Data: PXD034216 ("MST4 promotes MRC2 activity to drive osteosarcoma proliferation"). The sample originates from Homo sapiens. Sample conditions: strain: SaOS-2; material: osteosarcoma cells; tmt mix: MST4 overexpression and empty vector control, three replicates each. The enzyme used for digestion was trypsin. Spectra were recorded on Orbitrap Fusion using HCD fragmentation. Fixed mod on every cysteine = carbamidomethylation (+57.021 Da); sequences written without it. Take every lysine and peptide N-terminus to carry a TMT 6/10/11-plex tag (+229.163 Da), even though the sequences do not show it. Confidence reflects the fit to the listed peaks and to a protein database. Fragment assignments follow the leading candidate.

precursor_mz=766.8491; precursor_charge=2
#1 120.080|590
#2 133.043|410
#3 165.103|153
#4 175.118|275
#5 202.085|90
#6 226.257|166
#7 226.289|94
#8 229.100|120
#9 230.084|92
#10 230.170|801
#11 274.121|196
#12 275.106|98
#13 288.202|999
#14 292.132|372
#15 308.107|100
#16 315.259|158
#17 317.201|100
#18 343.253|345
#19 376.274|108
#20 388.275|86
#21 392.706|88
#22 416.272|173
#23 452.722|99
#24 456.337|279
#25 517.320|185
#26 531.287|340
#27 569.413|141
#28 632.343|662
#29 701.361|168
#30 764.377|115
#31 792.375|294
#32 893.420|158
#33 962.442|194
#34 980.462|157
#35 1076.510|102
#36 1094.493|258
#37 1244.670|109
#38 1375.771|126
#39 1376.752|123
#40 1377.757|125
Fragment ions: 120.080 -> Imm-F, 133.043 -> Imm-C(cam), 230.170 -> cleaved tag, 274.121 -> y2-H2O, 292.132 -> y2, 317.201 -> b1, 388.275 -> a2, 416.272 -> b2, 517.320 -> b3, 632.343 -> b4, 764.377 -> a5, 792.375 -> b5, 893.420 -> b6, 962.442 -> b7-H2O, 980.462 -> b7, 1094.493 -> b8
Proposed peptide: SVTDCTSNFCL
Probability correct: 0.99
Formula: C60[13C]4H102N15[15N]O23S2 | Monoisotopic mass: 1531.6850 Da | Explained intensity: 51% | Cleavages seen: 9 of 10 | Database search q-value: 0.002 | Protein: Serotransferrin (TF, Q29443) | Cleavage: one end was not made by the enzyme | Residues the ladder does not order: C10-L11